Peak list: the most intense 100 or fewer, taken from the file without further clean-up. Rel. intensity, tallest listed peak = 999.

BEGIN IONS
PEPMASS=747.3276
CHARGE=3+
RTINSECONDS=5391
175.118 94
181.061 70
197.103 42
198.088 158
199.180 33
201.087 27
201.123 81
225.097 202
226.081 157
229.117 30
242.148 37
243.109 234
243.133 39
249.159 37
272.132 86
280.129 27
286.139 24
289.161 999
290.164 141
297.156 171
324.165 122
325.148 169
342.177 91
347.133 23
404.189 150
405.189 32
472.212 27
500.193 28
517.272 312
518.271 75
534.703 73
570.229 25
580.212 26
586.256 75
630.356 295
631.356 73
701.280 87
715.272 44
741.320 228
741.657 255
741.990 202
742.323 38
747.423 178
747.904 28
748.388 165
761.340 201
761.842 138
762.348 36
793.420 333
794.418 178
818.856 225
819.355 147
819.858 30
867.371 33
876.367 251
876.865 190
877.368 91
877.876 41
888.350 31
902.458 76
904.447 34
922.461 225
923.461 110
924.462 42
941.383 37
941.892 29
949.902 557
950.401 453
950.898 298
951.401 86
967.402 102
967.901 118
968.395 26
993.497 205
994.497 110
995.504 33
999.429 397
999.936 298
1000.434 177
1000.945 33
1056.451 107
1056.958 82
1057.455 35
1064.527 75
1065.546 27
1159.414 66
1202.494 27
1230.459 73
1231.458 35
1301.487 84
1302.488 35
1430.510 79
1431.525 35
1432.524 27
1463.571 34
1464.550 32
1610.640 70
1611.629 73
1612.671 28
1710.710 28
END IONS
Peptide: QNVFDDFQC(cam)AAEYLIDNR with a sodium ion in place of a proton (+21.982 Da) (unlocalised)
Probability correct: 90%
Alternatives: -
Protein's organism: Nasonia vitripennis
Fragment assignments:
* 175.118 = y1
* 289.161 = y2
* 404.189 = y3
* 517.272 = y4
* 630.356 = y5
* 793.420 = y6
* 922.461 = y7
* 993.497 = y8
* 1064.527 = y9
* 818.856 = y13²⁺
* 876.367 = y14²⁺
* 949.902 = y15²⁺
* 999.429 = y16²⁺
* 1056.451 = y17²⁺
* 243.109 = b2
* 342.177 = b3
* 888.350 = b7
* 272.132 = y2-NH3
* 904.447 = y7-H2O
* 941.383 = y15-NH3²⁺
* 225.097 = b2-H2O
* 226.081 = b2-NH3
* 324.165 = b3-H2O
* 325.148 = b3-NH3
* 586.256 = b5-H2O
* 1159.414 = b9-NH3
* 1230.459 = b10-NH3
* 1301.487 = b11-NH3
* 741.320 = p-H2O³⁺
* 201.087 = internal-AE
* 201.123 = internal-ID-CO
* 229.117 = internal-ID
* 290.164 = y2 isotope
* 405.189 = y3 isotope
* 518.271 = y4 isotope
* 631.356 = y5 isotope
* 741.657 = p-H2O³⁺ isotope
* 741.990 = p-H2O³⁺ 2nd isotope
* 742.323 = p-H2O³⁺ 3rd isotope
* 794.418 = y6 isotope
* 819.355 = y13²⁺ isotope
* 819.858 = y13²⁺ 2nd isotope
* 876.865 = y14²⁺ isotope
* 877.368 = y14²⁺ 2nd isotope
* 877.876 = y14²⁺ 3rd isotope
* 923.461 = y7 isotope
* 924.462 = y7 2nd isotope
* 941.892 = y15-NH3²⁺ isotope
* 950.401 = y15²⁺ isotope
* 950.898 = y15²⁺ 2nd isotope
* 951.401 = y15²⁺ 3rd isotope
* 994.497 = y8 isotope
* 995.504 = y8 2nd isotope
* 999.936 = y16²⁺ isotope
* 1000.434 = y16²⁺ 2nd isotope
* 1056.958 = y17²⁺ isotope
* 1057.455 = y17²⁺ 2nd isotope
* 1231.458 = b10-NH3 isotope
* 1302.488 = b11-NH3 isotope

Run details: Sample origin: Nasonia vitripennis. The protease here was trypsin. The instrument in this experiment was Q Exactive HF.